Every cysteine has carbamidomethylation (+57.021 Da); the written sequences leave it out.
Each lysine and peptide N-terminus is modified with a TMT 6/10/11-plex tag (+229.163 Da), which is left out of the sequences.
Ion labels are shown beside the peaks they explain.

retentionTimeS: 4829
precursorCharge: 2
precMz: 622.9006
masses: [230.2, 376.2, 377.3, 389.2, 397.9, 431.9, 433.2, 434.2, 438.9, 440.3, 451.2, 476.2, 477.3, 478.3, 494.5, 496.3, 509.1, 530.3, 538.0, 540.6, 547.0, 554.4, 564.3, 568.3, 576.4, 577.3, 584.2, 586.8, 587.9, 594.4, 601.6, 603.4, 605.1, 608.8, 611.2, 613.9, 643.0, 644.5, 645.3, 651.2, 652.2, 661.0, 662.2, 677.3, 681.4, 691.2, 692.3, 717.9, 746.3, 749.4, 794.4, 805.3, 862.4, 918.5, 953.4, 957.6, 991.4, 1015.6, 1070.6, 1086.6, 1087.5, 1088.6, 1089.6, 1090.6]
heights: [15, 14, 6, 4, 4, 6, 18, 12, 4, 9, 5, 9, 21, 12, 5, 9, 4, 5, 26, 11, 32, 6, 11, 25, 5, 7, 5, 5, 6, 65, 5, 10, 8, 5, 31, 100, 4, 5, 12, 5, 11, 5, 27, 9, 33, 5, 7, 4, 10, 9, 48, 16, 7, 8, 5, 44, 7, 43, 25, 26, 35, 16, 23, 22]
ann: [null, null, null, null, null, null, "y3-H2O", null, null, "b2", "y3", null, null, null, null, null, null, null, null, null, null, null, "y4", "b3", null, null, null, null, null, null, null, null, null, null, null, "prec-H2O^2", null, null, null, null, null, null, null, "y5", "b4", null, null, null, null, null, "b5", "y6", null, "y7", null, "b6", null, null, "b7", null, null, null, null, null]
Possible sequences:
#1 PLQILYIR (very strong, 99%)
Modified residues: only the fixed ones; Error: +0.9 ppm; Explained intensity: 35%; Bond coverage: 7 of 7; From protein: FAD synthase (Flad1, Q8R123); Residues: 335-342; Taxon: Mus musculus; Observed mass: 1243.787 Da; Residues the ladder does not order: none

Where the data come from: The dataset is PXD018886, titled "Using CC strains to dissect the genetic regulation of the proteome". The sample was obtained from Mus musculus. Experimental condition: material: liver; strain: Collaborative Cross inbred strains (mixed); mixed: 10 Collaborative Cross mice of both sexes plus pooled reference channel. Proteins were cut into peptides with trypsin. The instrument was Orbitrap Fusion Lumos, and the fragmentation method was CID. Fragment masses are of low resolution, good to about 0.5 m/z.